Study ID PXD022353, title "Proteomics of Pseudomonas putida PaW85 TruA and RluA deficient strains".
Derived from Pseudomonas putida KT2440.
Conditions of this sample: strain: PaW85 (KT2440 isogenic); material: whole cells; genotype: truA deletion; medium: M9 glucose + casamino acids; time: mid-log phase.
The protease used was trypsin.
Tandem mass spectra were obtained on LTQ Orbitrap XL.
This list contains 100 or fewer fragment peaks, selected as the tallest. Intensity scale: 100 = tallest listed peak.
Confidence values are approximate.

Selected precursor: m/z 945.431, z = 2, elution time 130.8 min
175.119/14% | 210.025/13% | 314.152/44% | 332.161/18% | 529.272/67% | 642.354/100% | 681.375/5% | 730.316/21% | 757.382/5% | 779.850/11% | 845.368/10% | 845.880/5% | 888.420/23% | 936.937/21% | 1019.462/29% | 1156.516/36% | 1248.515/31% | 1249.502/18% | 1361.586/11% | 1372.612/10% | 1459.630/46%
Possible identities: {"VTMVSTDHMMDLPQER": "99%"}
Modified residues: none; Chemical formula: C77H128N22O27S3; Observed mass: 1888.847 Da; Residues whose order the peaks leave open: V1-T2, T6-D7, P13-E15
Ion assignments:
- 175.119: y1
- 529.272: y4
- 642.354: y5
- 757.382: y6
- 888.420: y7
- 1019.462: y8
- 1156.516: y9
- 1372.612: y11
- 1459.630: y12
- 730.316: y12^2+
- 779.850: y13^2+
- 845.368: y14^2+
- 332.161: b3
- 1248.515: b11
- 1361.586: b12
- 314.152: b3-H2O